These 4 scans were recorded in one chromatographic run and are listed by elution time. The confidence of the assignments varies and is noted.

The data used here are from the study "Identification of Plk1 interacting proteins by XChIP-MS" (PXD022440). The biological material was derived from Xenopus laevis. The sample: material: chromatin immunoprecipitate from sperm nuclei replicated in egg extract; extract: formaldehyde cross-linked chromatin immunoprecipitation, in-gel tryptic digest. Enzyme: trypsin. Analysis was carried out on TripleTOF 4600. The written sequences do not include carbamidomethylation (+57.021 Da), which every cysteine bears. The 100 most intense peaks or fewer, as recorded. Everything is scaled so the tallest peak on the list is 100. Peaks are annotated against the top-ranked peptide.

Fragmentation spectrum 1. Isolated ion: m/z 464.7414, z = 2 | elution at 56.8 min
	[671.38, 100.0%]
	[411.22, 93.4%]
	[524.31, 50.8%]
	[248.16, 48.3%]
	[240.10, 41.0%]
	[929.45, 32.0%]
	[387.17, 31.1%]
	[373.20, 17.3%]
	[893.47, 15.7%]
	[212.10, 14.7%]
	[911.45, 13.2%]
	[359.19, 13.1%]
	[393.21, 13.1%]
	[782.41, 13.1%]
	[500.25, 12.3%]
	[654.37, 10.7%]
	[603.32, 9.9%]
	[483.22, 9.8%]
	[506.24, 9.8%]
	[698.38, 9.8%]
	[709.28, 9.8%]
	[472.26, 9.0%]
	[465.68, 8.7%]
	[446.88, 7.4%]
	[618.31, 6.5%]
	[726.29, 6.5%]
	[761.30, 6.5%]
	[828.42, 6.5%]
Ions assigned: 248.16 [y2]; 411.22 [y3]; 524.31 [y4]; 671.38 [y5]; 393.21 [y3-H2O]; 782.41 [y6-NH3]; 240.10 [b2-H2O]; 500.25 [b4-H2O]
Candidates: {"EQFLYTK": "probable"}

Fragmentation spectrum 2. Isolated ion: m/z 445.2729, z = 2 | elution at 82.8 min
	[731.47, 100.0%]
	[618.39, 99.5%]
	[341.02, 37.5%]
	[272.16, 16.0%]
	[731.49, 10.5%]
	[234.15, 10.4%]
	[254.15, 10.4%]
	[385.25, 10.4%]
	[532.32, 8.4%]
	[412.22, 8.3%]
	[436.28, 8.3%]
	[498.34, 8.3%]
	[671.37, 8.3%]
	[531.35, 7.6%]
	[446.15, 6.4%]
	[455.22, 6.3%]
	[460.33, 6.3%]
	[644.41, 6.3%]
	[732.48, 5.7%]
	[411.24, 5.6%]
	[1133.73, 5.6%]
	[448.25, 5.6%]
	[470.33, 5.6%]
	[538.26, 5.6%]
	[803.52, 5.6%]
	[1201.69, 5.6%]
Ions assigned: 531.35 [y5]; 618.39 [y6]; 731.47 [y7]; 272.16 [b3]; 254.15 [b3-H2O]; 412.22 [b5-H2O]
Candidates: {"SALSALISK": "likely"}

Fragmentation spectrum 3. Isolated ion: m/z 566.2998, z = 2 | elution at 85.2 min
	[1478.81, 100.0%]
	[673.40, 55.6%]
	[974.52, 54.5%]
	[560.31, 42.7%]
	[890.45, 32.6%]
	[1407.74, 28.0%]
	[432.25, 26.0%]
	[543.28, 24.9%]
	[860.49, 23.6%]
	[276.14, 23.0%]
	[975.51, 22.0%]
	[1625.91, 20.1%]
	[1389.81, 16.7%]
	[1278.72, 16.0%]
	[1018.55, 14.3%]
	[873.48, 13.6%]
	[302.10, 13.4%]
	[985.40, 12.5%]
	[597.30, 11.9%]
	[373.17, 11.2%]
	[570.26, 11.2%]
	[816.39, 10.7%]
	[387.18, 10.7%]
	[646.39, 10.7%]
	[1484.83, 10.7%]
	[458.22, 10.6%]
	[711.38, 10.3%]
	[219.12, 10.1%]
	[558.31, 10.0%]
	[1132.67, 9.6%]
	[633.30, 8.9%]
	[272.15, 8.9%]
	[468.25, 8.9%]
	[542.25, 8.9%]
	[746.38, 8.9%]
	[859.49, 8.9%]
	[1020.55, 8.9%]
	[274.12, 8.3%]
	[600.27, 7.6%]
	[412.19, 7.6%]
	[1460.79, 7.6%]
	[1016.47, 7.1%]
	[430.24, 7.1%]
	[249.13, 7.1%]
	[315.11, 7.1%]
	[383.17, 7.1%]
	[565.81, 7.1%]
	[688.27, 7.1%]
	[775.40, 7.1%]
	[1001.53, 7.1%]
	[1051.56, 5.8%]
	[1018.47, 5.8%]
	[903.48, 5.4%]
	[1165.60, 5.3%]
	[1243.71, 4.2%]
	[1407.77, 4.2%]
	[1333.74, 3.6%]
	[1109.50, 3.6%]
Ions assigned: none
Candidates: no peptide assigned

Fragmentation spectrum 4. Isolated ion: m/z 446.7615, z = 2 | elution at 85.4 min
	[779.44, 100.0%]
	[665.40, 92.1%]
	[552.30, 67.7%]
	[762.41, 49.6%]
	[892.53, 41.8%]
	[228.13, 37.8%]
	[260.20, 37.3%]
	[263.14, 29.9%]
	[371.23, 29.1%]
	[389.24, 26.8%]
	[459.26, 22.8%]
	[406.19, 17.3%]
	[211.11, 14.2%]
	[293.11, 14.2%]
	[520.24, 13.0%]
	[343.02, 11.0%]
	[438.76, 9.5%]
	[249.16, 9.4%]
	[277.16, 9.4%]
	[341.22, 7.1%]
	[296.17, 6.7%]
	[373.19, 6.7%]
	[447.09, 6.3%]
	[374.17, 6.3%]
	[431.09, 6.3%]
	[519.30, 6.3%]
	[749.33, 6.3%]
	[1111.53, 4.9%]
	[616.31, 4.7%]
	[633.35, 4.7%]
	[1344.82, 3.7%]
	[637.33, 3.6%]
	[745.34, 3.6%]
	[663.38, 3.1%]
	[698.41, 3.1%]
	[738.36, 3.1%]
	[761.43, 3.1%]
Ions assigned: 260.20 [y2]; 389.24 [y3]; 552.30 [y4]; 665.40 [y5]; 779.44 [y6]; 228.13 [b2]; 341.22 [b3]; 371.23 [y3-H2O]; 761.43 [y6-H2O]; 762.41 [y6-NH3]; 211.11 [b2-NH3]; 249.16 [LY-CO internal]; 277.16 [LY internal]; 520.24 [NLYE internal]
Candidates: {"LNLYELK": "probable"}